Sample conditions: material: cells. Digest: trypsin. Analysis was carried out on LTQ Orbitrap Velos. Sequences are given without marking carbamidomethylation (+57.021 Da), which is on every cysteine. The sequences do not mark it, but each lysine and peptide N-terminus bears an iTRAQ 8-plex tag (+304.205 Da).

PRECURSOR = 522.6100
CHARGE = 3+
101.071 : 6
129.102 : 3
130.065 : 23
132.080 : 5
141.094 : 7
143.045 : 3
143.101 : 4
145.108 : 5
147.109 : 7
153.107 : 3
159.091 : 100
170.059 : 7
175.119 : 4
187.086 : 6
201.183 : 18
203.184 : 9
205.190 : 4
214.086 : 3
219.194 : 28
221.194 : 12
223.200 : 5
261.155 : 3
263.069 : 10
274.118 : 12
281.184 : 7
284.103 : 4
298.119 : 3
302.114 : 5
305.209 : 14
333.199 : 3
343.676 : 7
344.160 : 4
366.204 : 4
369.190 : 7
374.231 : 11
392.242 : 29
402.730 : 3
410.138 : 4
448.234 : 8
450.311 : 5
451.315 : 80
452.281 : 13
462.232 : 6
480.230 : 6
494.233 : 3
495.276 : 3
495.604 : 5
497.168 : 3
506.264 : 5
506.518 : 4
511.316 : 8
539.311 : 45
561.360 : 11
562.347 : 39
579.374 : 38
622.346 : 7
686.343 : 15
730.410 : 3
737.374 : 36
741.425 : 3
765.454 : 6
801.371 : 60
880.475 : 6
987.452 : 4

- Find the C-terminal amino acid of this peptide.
  Lysine (K)

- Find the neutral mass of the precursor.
  1564.808 Da [(m/z − 1.00728) × 3].

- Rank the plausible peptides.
    SFM(+15.99)DWQK 99%

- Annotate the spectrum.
  451.315 y1 +K, 579.374 y2 +Q, 765.454 y3 +W, 880.475 y4 +D, 392.242 b1 +S, 539.311 b2 +F, 686.343 b3 +M(+15.99), 801.371 b4 +D, 987.452 b5 +W, 561.360 y2-H2O, 562.347 y2-NH3, 622.346 b3-CH4SO, 737.374 b4-CH4SO, 511.316 a2, 263.069 int(M(+15.99)D), 274.118 int(DW-CO), 302.114 int(DW), 410.138 int(FM(+15.99)D), 101.071 Q immonium, 159.091 W immonium, 305.209 intact tag

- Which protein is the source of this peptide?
  Uncharacterized protein (PHATRDRAFT_32471, B7FRR7), residues 83 to 89.